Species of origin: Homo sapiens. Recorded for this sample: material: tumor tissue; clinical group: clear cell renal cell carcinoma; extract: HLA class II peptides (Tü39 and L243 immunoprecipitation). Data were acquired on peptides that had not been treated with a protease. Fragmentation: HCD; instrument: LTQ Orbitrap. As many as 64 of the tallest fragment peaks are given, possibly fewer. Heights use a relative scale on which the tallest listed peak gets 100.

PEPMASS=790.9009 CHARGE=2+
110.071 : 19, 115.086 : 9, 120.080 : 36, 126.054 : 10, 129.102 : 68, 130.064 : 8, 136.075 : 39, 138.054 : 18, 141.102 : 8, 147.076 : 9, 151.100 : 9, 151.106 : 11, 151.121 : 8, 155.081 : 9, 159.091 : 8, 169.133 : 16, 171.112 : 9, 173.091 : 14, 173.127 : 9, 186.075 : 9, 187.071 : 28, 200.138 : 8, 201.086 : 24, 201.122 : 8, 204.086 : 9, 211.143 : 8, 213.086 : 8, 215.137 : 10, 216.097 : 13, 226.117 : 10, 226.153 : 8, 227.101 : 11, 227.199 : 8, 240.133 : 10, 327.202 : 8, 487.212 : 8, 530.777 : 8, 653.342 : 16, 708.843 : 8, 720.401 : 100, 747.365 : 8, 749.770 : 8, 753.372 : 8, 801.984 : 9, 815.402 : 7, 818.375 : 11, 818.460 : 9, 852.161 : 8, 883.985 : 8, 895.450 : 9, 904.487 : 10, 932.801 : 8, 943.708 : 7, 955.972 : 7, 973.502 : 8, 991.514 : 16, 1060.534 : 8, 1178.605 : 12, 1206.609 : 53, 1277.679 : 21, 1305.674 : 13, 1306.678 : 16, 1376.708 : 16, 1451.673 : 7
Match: (pyro)-QPIRIEPSSSQVAEG (almost certain, 99%)
Mods: cyclisation to pyroglutamate on the N-terminus | Chemical formula: C67H109N19O25 | Calculated monoisotopic mass: 1579.7842 Da | Precursor error: +1.9 ppm | Intensity explained: 37% | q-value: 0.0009 | Protein match: Basement membrane-specific heparan sulfate proteoglycan core protein (HSPG2, P98160) | Location: 2341-2355 | Neutral mass: 1579.787 Da | Order taken from the database: Q1-E6, P7-S8, S10-Q11
What each peak is:
187.071  y2-H2O
487.212  int PSSSQ
530.777  b10-H2O 2+
653.342  b12 2+
720.401  b6
753.372  b14 2+
904.487  b8
973.502  b9-H2O
991.514  b9
1060.534  b10-H2O
1178.605  a11
1206.609  b11
1277.679  a12
1305.674  b12
1306.678  b12 M+1
1376.708  b13